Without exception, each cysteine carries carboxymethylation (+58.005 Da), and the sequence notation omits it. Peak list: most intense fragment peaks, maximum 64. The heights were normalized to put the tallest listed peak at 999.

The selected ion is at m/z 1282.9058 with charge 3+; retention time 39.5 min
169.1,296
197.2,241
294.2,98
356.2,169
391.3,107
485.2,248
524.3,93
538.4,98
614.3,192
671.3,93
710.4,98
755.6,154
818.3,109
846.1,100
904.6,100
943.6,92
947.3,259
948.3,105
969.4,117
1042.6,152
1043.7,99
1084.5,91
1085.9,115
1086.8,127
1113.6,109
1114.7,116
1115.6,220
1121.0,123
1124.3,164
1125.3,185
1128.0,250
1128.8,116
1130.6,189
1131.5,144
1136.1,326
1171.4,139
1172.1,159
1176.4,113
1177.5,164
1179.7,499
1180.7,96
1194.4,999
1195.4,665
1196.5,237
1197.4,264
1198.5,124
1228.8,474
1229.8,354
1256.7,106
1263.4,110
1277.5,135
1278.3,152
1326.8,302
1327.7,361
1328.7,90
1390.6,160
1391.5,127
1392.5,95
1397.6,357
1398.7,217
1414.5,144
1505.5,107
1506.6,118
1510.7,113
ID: VPPPVFYNKPPEIDITCWDADPVPEEEEGFEGGD with an M+1 precursor
Estimated probability: 0.50
Runners-up: VPPPVFYN(deam)KPPEIDITCWDADPVPEEEEGFEGGD - 0.25
The extra dalton could be deamidation or an isotope peak.
Neutral mass: 3845.696 Da (M+1 peak)
Assigned peaks (best match):
169.1 a2
197.2 b2
294.2 b3
391.3 b4
524.3 y5
710.4 y7
904.6 b16++
1042.6 b9
1043.7 b9 13C
1171.4 b20++
1176.4 y11-H2O
1194.4 y11
1195.4 y11 13C
1228.8 b21++
1277.5 b22++
1326.8 b23++
1390.6 y13
1391.5 y13 13C
1505.5 y14
1506.6 y14 13C

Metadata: The enzyme used for digestion was trypsin. Fragment spectra were generated by HCD and measured on Orbitrap Fusion Lumos. Fragment masses are of low resolution, good to about 0.5 m/z.